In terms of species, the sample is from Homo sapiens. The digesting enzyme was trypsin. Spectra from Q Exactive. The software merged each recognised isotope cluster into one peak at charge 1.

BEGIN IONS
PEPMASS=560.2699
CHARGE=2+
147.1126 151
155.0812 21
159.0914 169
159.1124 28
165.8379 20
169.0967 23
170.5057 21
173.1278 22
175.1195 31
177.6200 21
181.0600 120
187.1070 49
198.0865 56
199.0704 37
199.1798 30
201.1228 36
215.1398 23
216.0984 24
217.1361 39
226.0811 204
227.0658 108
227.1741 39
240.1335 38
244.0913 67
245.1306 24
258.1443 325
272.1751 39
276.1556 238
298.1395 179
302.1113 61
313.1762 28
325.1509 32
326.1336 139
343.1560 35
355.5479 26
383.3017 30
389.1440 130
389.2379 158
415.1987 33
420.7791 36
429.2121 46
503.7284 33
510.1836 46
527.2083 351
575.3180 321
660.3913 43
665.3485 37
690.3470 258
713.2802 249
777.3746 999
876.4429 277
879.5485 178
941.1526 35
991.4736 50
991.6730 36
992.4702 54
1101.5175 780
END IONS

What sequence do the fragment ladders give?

Neutral mass 1118.525 Da (precursor m/z 560.2699, 2+).

We read the y series from the C-terminus, starting from water plus a proton (19.018):
y1 147.1126: +128.0948 = K
y2 276.1556: +129.0430 = E
y3 389.2379: +113.0823 = L/I
y4 575.3180: +186.0801 = W
y5 690.3470: +115.0290 = D
y6 777.3746: +87.0276 = S
y7 876.4429: +99.0683 = V
y8 991.4736: +115.0307 = D
Taking the last y ion from MH+ leaves 128.06 = Q

b series, reading in from the N-terminus, initial value a proton (1.007):
b2 244.0913: +243.0840 = a gap that may be D + Q, or E + N, or G + W (this step gives no order)
b3 343.1560: +99.0647 = V

QDVSDWLEK matches; calculated mass 1118.524 Da. Telling L from I takes more than these masses.

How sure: 99%
Peak assignments:
ion	m/z
y1	147.1126
Imm-W	159.0914
VS-28 internal	159.1124
VS-18 internal	169.0967
VS internal	187.1070
a2	216.0984
b2-18	226.0811
b2-17	227.0658
b2	244.0913
y2-18	258.1443
y2	276.1556
DW internal	302.1113
b3-18	325.1509
b3-17	326.1336
b3	343.1560
SDW internal	389.1440
y3	389.2379
DWL internal	415.1987
WLE internal	429.2121
b5-18	527.2083
y4	575.3180
y5	690.3470
b6-18	713.2802
y6	777.3746
y7	876.4429
y8	991.4736
y8 13C	992.4702